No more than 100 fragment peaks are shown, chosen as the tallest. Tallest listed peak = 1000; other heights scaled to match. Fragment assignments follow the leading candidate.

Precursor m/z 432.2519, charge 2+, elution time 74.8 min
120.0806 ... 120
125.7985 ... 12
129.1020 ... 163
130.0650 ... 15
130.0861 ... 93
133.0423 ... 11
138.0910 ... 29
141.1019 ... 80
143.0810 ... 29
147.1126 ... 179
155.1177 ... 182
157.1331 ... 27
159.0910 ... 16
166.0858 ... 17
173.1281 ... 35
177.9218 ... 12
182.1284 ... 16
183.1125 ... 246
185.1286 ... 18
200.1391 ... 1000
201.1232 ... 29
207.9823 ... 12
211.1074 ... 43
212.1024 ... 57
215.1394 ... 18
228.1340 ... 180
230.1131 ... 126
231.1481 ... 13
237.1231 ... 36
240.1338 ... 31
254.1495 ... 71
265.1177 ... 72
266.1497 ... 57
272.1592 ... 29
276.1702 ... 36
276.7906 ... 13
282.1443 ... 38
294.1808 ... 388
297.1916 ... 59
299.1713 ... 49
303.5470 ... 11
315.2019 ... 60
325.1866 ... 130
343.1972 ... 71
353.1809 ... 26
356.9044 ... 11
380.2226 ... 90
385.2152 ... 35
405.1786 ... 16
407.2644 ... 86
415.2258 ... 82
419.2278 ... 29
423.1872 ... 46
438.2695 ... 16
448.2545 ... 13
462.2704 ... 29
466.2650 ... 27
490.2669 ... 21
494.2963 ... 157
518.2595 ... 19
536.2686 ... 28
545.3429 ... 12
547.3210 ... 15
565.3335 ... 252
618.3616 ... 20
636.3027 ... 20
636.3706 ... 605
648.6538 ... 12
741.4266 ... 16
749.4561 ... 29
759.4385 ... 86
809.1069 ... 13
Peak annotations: 147.1126 (y1); 294.1808 (y2); 407.2644 (y3); 494.2963 (y4); 565.3335 (y5); 636.3706 (y6); 749.4561 (y7); 228.1340 (b2); 299.1713 (b3); 129.1020 (y1-H2O); 130.0861 (y1-NH3); 276.1702 (y2-H2O); 547.3210 (y5-H2O); 618.3616 (y6-H2O); 211.1074 (b2-NH3); 282.1443 (b3-NH3); 353.1809 (b4-NH3); 200.1391 (a2); 143.0810 (internal-AA); 157.1331 (internal-LA-CO); 173.1281 (internal-SL-CO); 183.1125 (internal-SL-H2O); 185.1286 (internal-LA); 201.1232 (internal-SL); 212.1024 (internal-AAS-H2O); 230.1131 (internal-AAS); 254.1495 (internal-ASL-H2O); 272.1592 (internal-ASL); 343.1972 (internal-LAAS); 419.2278 (internal-ASLF); 120.0806 (immonium F)
Peptide: NLAASLFK [99%]
Chemical formula: C40H66N10O11
Calculated mass: 862.4913 Da
Precursor mass error: -2.3 ppm
Intensity explained: 74%
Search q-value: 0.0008
Protein's organism: Marchantia polymorpha
Precursor neutral mass: 862.489 Da

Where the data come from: Sampled organism(s): Marchantia polymorpha. Cleavage enzyme: trypsin. The instrument in this experiment was Orbitrap Exploris 480; ions were fragmented by HCD.